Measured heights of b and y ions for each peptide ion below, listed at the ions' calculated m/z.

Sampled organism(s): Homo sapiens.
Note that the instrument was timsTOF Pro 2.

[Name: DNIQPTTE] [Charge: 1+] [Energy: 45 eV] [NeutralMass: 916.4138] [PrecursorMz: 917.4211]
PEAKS
m/z:230.077; i:166; ion:b2
m/z:249.108; i:466; ion:y2
m/z:343.161; i:286; ion:b3
m/z:350.156; i:132; ion:y3
m/z:447.209; i:1000; ion:y4
m/z:471.220; i:378; ion:b4
m/z:568.273; i:118; ion:b5
m/z:575.267; i:329; ion:y5
m/z:669.320; i:144; ion:b6
m/z:688.351; i:142; ion:y6
m/z:770.368; i:140; ion:b7
$$$$

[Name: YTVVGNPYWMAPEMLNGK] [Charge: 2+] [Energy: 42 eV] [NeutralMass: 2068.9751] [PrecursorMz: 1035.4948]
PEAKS
m/z:265.118; i:260; ion:b2
m/z:318.177; i:683; ion:y3
m/z:364.187; i:846; ion:b3
m/z:520.277; i:415; ion:b5
m/z:562.302; i:1000; ion:y5
m/z:634.320; i:309; ion:b6
m/z:788.397; i:577; ion:y7
m/z:859.434; i:342; ion:y8
m/z:894.436; i:455; ion:b8
m/z:990.475; i:813; ion:y9
m/z:1080.515; i:471; ion:b9
m/z:1176.554; i:236; ion:y10
m/z:1436.670; i:366; ion:y12
$$$$

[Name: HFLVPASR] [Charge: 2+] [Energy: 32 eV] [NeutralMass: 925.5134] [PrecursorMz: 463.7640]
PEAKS
m/z:262.151; i:235; ion:y2
m/z:285.135; i:290; ion:b2
m/z:398.219; i:261; ion:b3
m/z:430.241; i:464; ion:y4
m/z:529.309; i:182; ion:y5
m/z:642.393; i:346; ion:y6
m/z:789.462; i:1000; ion:y7
$$$$

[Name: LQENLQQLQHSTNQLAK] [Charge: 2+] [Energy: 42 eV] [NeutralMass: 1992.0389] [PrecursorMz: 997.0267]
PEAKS
m/z:459.293; i:329; ion:y4
m/z:573.336; i:684; ion:y5
m/z:854.437; i:934; ion:b7
m/z:898.474; i:513; ion:y8
m/z:1026.533; i:382; ion:y9
m/z:1095.579; i:816; ion:b9
m/z:1139.617; i:342; ion:y10
m/z:1232.638; i:763; ion:b10
m/z:1267.675; i:816; ion:y11
m/z:1395.734; i:750; ion:y12
m/z:1662.819; i:1000; ion:b14
$$$$

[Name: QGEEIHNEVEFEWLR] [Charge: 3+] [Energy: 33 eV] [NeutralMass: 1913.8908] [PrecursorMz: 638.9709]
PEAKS
m/z:375.700; i:508; ion:y5^2
m/z:474.282; i:469; ion:y3
m/z:603.325; i:1000; ion:y4
m/z:679.828; i:218; ion:y10^2
m/z:736.370; i:793; ion:y11^2
m/z:750.393; i:173; ion:y5
m/z:879.436; i:341; ion:y6
m/z:978.504; i:318; ion:y7
m/z:1165.512; i:196; ion:b10
m/z:1221.590; i:324; ion:y9
$$$$

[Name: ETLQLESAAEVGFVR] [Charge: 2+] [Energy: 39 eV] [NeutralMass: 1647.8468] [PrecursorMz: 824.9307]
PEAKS
m/z:344.182; i:724; ion:b3
m/z:472.240; i:467; ion:b4
m/z:478.277; i:533; ion:y4
m/z:577.346; i:381; ion:y5
m/z:585.324; i:229; ion:b5
m/z:706.388; i:733; ion:y6
m/z:714.367; i:333; ion:b6
m/z:777.425; i:495; ion:y7
m/z:848.462; i:448; ion:y8
m/z:935.495; i:248; ion:y9
m/z:943.473; i:86; ion:b9
m/z:1064.537; i:1000; ion:y10
m/z:1177.621; i:371; ion:y11
m/z:1228.606; i:276; ion:b12
m/z:1305.680; i:448; ion:y12
m/z:1418.764; i:86; ion:y13
$$$$

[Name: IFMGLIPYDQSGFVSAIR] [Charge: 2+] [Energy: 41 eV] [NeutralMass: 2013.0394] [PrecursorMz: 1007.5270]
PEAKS
m/z:392.200; i:905; ion:b3
m/z:449.222; i:937; ion:b4
m/z:562.306; i:1000; ion:b5
m/z:675.390; i:444; ion:b6
m/z:749.430; i:746; ion:y7
m/z:836.462; i:460; ion:y8
m/z:1079.548; i:143; ion:y10
m/z:1339.664; i:349; ion:y12
m/z:1452.748; i:793; ion:y13
$$$$

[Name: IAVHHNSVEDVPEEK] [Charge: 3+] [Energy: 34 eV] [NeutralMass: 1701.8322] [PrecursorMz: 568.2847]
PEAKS
m/z:276.155; i:567; ion:y2
m/z:421.256; i:700; ion:b4
m/z:502.251; i:1000; ion:y4
m/z:601.319; i:755; ion:y5
m/z:672.358; i:755; ion:b6
m/z:716.346; i:544; ion:y6
m/z:759.390; i:289; ion:b7
m/z:845.389; i:678; ion:y7
m/z:944.457; i:400; ion:y8
m/z:1031.489; i:533; ion:y9
m/z:1201.596; i:656; ion:b11
$$$$

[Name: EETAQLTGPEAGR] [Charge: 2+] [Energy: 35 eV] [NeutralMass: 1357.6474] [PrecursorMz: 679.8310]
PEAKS
m/z:259.092; i:362; ion:b2
m/z:431.177; i:586; ion:b4
m/z:529.273; i:561; ion:y5
m/z:559.236; i:405; ion:b5
m/z:586.294; i:793; ion:y6
m/z:672.320; i:276; ion:b6
m/z:687.342; i:681; ion:y7
m/z:773.368; i:483; ion:b7
m/z:800.426; i:1000; ion:y8
m/z:928.485; i:440; ion:y9
m/z:999.522; i:121; ion:y10
m/z:1100.569; i:466; ion:y11
$$$$

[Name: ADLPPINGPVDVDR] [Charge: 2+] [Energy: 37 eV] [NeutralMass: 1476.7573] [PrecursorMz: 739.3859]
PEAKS
m/z:389.214; i:1000; ion:y3
m/z:757.384; i:281; ion:y7
m/z:871.427; i:841; ion:y8
m/z:974.531; i:232; ion:b10
m/z:984.511; i:841; ion:y9
m/z:1081.564; i:683; ion:y10
m/z:1178.616; i:768; ion:y11
$$$$

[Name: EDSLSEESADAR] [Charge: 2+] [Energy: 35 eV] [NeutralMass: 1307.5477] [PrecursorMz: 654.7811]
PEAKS
m/z:245.077; i:500; ion:b2
m/z:246.156; i:500; ion:y2
m/z:332.109; i:735; ion:b3
m/z:361.183; i:675; ion:y3
m/z:432.220; i:283; ion:y4
m/z:445.193; i:54; ion:b4
m/z:519.252; i:494; ion:y5
m/z:532.225; i:512; ion:b5
m/z:648.295; i:560; ion:y6
m/z:777.337; i:1000; ion:y7
m/z:864.369; i:313; ion:y8
m/z:977.453; i:66; ion:y9
m/z:1064.485; i:133; ion:y10
m/z:1179.512; i:265; ion:y11
$$$$

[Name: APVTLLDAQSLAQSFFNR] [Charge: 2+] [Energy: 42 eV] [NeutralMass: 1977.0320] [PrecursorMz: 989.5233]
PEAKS
m/z:268.166; i:515; ion:b3
m/z:289.162; i:543; ion:y2
m/z:369.213; i:630; ion:b4
m/z:436.230; i:757; ion:y3
m/z:482.297; i:682; ion:b5
m/z:583.299; i:243; ion:y4
m/z:595.381; i:1000; ion:b6
m/z:670.331; i:642; ion:y5
m/z:710.408; i:266; ion:b7
m/z:781.445; i:249; ion:b8
m/z:798.389; i:723; ion:y6
m/z:869.426; i:486; ion:y7
m/z:909.504; i:572; ion:b9
m/z:982.510; i:202; ion:y8
m/z:996.536; i:451; ion:b10
m/z:1069.542; i:58; ion:y9
m/z:1109.620; i:231; ion:b11
m/z:1180.657; i:104; ion:b12
m/z:1197.601; i:173; ion:y10
m/z:1268.638; i:595; ion:y11
m/z:1308.716; i:197; ion:b13
m/z:1383.665; i:58; ion:y12
m/z:1395.748; i:289; ion:b14
m/z:1496.749; i:133; ion:y13
m/z:1609.833; i:249; ion:y14
m/z:1689.885; i:52; ion:b16
$$$$